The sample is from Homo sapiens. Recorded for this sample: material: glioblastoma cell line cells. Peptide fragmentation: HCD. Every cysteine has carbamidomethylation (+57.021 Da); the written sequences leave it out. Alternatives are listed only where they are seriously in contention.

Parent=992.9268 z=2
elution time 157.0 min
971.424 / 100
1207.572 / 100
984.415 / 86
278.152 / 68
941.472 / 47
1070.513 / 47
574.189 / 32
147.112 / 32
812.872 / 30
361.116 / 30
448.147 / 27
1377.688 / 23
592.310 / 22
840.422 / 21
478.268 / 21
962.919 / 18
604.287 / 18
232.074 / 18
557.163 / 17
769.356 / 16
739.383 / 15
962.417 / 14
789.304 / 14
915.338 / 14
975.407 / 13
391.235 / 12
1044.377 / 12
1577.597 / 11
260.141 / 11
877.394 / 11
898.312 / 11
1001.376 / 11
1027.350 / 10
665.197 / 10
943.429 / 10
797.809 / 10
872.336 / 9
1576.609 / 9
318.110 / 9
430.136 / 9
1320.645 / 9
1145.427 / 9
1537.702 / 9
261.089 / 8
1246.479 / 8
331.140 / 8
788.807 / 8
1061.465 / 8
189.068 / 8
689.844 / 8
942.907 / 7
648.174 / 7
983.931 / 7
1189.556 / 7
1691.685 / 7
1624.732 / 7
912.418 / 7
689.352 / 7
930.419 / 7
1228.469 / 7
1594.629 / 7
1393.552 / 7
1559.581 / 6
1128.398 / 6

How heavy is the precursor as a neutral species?
First m/z − 1.00728, then × 2: 1983.839 Da.

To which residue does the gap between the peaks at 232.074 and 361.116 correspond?
Gap of 129.042 observed, consistent with residue mass 129.043 for glutamate (E).

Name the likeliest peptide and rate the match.
(carb)-GMESCGIHETTFNSIMK, probability 99%

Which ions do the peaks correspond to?
147.112 -> y1, 232.074 -> b2, 260.141 -> y2-H2O, 261.089 -> ME internal, 278.152 -> y2, 331.140 -> CGI internal, 361.116 -> b3, 391.235 -> y3, 430.136 -> b4-H2O, 448.147 -> b4, 478.268 -> y4, 592.310 -> y5, 604.287 -> y10^2, 665.197 -> b6, 739.383 -> y6, 769.356 -> y13^2, 788.807 -> b14-H2O^2, 789.304 -> b14-NH3^2, 797.809 -> b14^2, 812.872 -> y14^2, 840.422 -> y7, 877.394 -> y15^2, 915.338 -> b8, 941.472 -> y8, 942.907 -> y16^2, 983.931 -> parent-H2O^2, 984.415 -> parent-NH3^2, 1044.377 -> b9, 1070.513 -> y9, 1145.427 -> b10, 1189.556 -> y10-H2O, 1207.572 -> y10, 1228.469 -> b11-H2O, 1246.479 -> b11, 1320.645 -> y11, 1377.688 -> y12, 1393.552 -> b12, 1537.702 -> y13, 1576.609 -> b14-H2O, 1577.597 -> b14-NH3, 1594.629 -> b14, 1624.732 -> y14

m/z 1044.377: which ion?
m/z 1044.377 is labelled b9, which refers to the first 9 residues (GMESCGIHE), charge 1+.

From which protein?
Actin, cytoplasmic 2 (ACTG1, P63261), residues 268 to 284; it is shared, with other genes numbering 5.